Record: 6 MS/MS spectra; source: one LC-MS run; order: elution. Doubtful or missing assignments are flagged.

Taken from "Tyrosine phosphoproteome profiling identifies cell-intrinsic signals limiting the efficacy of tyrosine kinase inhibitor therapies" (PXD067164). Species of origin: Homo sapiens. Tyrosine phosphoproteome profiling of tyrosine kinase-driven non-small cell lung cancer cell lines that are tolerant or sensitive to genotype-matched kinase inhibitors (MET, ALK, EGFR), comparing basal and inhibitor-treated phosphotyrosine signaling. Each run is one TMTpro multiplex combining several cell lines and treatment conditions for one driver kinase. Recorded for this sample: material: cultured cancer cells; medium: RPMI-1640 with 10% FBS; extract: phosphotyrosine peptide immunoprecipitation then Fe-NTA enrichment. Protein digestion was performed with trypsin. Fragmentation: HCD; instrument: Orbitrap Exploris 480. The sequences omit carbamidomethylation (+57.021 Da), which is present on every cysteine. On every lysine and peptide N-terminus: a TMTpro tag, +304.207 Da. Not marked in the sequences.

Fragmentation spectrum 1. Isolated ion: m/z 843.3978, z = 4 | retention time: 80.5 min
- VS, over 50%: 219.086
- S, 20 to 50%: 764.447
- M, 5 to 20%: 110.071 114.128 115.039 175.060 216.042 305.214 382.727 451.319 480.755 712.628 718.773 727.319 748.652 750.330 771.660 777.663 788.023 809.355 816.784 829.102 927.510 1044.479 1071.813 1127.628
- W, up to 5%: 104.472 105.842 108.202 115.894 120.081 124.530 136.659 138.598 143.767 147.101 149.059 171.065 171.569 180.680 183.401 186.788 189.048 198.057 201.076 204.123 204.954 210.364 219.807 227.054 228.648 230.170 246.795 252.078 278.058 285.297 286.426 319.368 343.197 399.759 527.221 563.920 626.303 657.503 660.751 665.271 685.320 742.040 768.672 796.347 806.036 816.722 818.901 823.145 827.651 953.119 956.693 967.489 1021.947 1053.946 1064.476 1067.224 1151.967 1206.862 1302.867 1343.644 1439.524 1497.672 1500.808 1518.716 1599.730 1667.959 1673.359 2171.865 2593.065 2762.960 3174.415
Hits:
1. NM[+15.9949]DDY[+79.9663]EDFDEKHSIYPSEK (prob. 0.90)
Molecular formula: C126[13C]21H220N27[15N]6O52PS
Monoisotopic mass: 3369.5570 Da
Taxon: Homo sapiens
Order not fixed by the main ion series: N1-D4, Y5-K11, P16-E18
Peak assignments: immonium H = 110.071; immonium F = 120.081; immonium Y(ph) = 216.042; intact tag = 305.214; y4 2+ = 382.727; y1 = 451.319; b12 3+ = 748.652; y4 = 764.447; b13 3+ = 777.663; b4 = 796.347; precursor-H3PO4 4+ = 818.901; y5 = 927.510; b11 2+ = 1053.946; y7 = 1127.628

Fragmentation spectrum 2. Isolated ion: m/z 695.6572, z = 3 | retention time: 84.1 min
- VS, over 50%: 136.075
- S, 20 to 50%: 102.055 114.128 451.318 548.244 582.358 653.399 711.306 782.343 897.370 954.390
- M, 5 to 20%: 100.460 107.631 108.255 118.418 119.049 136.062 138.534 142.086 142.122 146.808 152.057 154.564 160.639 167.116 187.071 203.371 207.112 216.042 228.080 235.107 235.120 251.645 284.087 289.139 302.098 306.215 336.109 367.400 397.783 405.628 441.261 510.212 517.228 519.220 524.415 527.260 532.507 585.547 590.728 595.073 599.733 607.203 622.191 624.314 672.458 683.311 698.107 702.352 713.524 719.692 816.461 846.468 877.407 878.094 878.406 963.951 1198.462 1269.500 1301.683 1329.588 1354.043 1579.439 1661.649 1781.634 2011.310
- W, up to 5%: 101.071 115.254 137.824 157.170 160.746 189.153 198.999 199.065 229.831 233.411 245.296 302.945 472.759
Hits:
1. Y[+79.9663]YADGEDAYAMK (prob. 0.99)
Molecular formula: C78[13C]14H136N15[15N]4O31PS
Monoisotopic mass: 2083.9459 Da
Order not fixed by the main ion series: E6-D7
Peak assignments: immonium E = 102.055; immonium Y = 136.075; int AD = 187.071; int YA-CO = 207.112; immonium Y(ph) = 216.042; int YA = 235.107; int DGE-H2O = 284.087; int DGE = 302.098; y1 = 451.318; b1 = 548.244; y2 = 582.358; y3 = 653.399; a2 = 683.311; b2 = 711.306; b3 = 782.343; y4 = 816.461; b4 = 897.370; b5 = 954.390; b7 = 1198.462; b8 = 1269.500

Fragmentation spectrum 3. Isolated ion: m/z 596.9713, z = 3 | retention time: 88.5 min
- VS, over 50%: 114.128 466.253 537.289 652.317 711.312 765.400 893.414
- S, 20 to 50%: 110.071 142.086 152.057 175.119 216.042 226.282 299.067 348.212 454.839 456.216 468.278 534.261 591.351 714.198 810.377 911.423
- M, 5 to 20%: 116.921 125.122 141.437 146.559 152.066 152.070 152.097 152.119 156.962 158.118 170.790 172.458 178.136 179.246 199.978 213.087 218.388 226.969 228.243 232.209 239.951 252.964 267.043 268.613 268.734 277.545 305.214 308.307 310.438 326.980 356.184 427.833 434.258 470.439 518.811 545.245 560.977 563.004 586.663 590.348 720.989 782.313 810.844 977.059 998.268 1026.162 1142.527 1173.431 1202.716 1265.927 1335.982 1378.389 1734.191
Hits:
1. YY[+79.9663]VTIIDAPGHR (prob. 0.99)
Molecular formula: C73[13C]7H123N18[15N]2O24P
Monoisotopic mass: 1787.8932 Da
Order not fixed by the main ion series: P9-H11
Peak assignments: immonium H = 110.071; y1 = 175.119; immonium Y(ph) = 216.042; intact tag = 305.214; y4 = 466.253; b1 = 468.278; y5 = 537.289; y6 = 652.317; b2 = 711.312; y7 = 765.400; b3 = 810.377; b4-H2O = 893.414; b4 = 911.423

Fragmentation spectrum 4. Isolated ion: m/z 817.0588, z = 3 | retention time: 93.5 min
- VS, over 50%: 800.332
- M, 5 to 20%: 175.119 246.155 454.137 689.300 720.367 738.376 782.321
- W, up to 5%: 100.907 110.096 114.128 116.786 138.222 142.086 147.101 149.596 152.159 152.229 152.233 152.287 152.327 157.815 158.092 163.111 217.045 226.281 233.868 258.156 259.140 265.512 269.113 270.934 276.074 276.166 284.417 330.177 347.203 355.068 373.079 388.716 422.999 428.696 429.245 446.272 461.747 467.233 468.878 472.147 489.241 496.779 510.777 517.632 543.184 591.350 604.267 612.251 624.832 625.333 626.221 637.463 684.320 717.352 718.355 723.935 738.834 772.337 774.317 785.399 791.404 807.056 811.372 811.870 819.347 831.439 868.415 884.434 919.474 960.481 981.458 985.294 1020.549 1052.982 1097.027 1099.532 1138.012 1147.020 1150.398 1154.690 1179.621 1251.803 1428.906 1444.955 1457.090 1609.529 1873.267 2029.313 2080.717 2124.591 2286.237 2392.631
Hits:
1. RAEDGSVIDY[+79.9663]ELIDQDAR (prob. 0.90)
Molecular formula: C94[13C]7H163N26[15N]2O40P
Monoisotopic mass: 2448.1495 Da
Taxon: Homo sapiens
Order not fixed by the main ion series: R1-D4, G5-L12, Q15-D16
Peak assignments: y1-NH3 = 158.092; y1 = 175.119; y2 = 246.155; b4 2+ = 388.716; y4 = 489.241; y5 = 604.267; y6 = 717.352

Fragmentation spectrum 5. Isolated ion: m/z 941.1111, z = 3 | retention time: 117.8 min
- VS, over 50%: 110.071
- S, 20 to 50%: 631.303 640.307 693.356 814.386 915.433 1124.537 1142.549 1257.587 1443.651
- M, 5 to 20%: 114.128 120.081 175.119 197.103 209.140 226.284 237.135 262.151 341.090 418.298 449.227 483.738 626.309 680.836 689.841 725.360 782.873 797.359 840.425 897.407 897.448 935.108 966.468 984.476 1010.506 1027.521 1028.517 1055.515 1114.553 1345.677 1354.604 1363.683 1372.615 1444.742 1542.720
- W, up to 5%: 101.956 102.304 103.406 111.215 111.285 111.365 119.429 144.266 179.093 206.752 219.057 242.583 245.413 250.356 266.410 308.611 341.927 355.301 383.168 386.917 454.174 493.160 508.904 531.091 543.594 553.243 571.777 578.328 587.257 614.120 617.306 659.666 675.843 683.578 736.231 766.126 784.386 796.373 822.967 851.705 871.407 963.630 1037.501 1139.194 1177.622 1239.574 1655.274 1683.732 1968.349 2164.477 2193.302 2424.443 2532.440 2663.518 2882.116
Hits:
1. LCDFGSASHVADNDITPY[+79.9663]LVSR (prob. 0.99)
Molecular formula: C113[13C]7H187N30[15N]2O42PS
Monoisotopic mass: 2820.3115 Da
Taxon: Homo sapiens
Order not fixed by the main ion series: N13-D14, P17-V20
Peak assignments: immonium H = 110.071; immonium F = 120.081; y1 = 175.119; int HV-CO = 209.140; int HV = 237.135; y2 = 262.151; int PY[+79.9663] = 341.090; int SASH = 383.168; b1 = 418.298; int PY[+79.9663]L = 454.174; int PY[+79.9663]LV = 553.243; b2 = 578.328; b9-H2O 2+ = 631.303; b9 2+ = 640.307; b10-H2O 2+ = 680.836; b10 2+ = 689.841; b3 = 693.356; b11 2+ = 725.360; b12 2+ = 782.873; y6-H2O = 796.373; y6-NH3 = 797.359; y6 = 814.386; b4 = 840.425; b14 2+ = 897.407; b5 = 897.448; y7 = 915.433; precursor-H2O 3+ = 935.108; b6-H2O = 966.468; b6 = 984.476; y8-H2O = 1010.506; a7 = 1027.521; y8 = 1028.517; b7-H2O = 1037.501; b7 = 1055.515; a8 = 1114.553; b8-H2O = 1124.537; b8 = 1142.549; y10-H2O = 1239.574; y10 = 1257.587; y11-H2O = 1354.604; y11 = 1372.615; y12 = 1443.651; y13 = 1542.720

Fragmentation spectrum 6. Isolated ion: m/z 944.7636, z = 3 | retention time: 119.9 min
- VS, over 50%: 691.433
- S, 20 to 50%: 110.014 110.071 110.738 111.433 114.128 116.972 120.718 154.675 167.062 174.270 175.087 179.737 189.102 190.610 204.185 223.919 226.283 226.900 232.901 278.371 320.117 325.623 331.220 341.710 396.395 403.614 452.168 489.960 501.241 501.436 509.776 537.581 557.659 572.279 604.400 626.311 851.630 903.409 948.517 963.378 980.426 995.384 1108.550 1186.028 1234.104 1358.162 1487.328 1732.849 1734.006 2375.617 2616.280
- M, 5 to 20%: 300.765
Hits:
1. LVSSPCCIVTSTY[+79.9663]GWTANM[+15.9949]ER (prob. 0.70)
2. LVSSPCCIVT[+79.9663]STYGWTANM[+15.9949]ER (prob. 0.05)
3. LVSSPCCIVTS[+79.9663]TYGWTANM[+15.9949]ER (prob. 0.05)
Taxon: Homo sapiens
Peak assignments (best match): y4-CH4SO = 501.241; y5-CH4SO = 572.279; b3 = 604.400; b4 = 691.433; b6 = 948.517; y8 = 980.426; b7 = 1108.550